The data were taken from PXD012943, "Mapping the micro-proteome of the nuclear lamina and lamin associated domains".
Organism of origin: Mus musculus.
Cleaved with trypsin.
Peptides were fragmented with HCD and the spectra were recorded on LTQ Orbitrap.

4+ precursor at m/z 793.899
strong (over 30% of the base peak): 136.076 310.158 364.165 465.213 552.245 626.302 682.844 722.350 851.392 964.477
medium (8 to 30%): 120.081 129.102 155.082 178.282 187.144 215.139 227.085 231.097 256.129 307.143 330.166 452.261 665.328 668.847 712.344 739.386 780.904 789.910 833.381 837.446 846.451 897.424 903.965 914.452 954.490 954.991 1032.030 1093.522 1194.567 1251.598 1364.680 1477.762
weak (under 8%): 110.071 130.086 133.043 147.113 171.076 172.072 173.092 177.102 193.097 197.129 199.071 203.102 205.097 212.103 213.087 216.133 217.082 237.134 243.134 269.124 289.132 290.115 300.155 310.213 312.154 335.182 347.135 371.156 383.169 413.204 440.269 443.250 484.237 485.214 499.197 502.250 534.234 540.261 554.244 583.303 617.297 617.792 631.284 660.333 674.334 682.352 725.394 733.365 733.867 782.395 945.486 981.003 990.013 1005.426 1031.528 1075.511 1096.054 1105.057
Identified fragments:
147.11 → y1 +K
307.14 → y2 +C[+57.0215]
364.17 → y3 +G
465.21 → y4 +T
552.25 → y5 +S
665.33 → y6 +L
722.35 → y7 +G
851.39 → y8 +E
964.48 → y9 +I
1093.52 → y10 +E
1194.57 → y11 +T
216.13 → b2 +SK
177.10 → b3^2+ +H
452.26 → b4 +V
583.30 → b5 +M
712.34 → b6 +E
897.42 → b8 +GQ
1251.60 → b9 +K[+226.0776]
626.30 → b9^2+
1364.68 → b10 +I
682.84 → b10^2+
1477.76 → b11 +I
739.39 → b11^2+
789.91 → b12^2+ +T
846.45 → b13^2+ +L
903.97 → b14^2+ +D
954.49 → b15^2+ +T
990.01 → b16^2+ +A
1105.06 → b18^2+ +TE
129.10 → y1-18
130.09 → y1-17
289.13 → y2-18
290.12 → y2-17
347.14 → y3-17
534.23 → y5-18
833.38 → y8-18
1075.51 → y10-18
335.18 → b3-18
617.30 → b9-18^2+
617.79 → b9-17^2+
674.33 → b10-17^2+
780.90 → b12-18^2+
837.45 → b13-18^2+
945.49 → b15-18^2+
981.00 → b16-18^2+
1031.53 → b17-18^2+
1096.05 → b18-18^2+
155.08 → TA-18 internal
173.09 → TA internal
187.14 → IT-28 internal
197.13 → IT-18 internal
199.07 → DT-18 internal
203.10 → TE-28 internal
213.09 → TE-18 internal
215.14 → IT internal
217.08 → DT internal
231.10 → TE internal
237.13 → HV internal
243.13 → EI internal
300.16 → IEG internal
312.15 → TLD-18 internal
330.17 → TLD internal
443.25 → ITLD internal
540.26 → GQK[+226.0776] internal
110.07 → imm H
133.04 → imm C(cam)
954.99 → b15^2+ M+1
1032.03 → b17-18^2+ M+1
Suggested sequence: SKHVMEGQK[+226.0776]IITLDTATEIEGLSTGC[+57.0215]K, probability 0.90
Modifications: biotinylation on K9 and carbamidomethylation on C26
Calculated monoisotopic mass: 3171.5614 Da
Backbone bonds with an ion: 24 of 26
Protein: Transcriptional regulator Kaiso (Zbtb33, Q8BN78)
Location: 404-430
Protein's organism: Mus musculus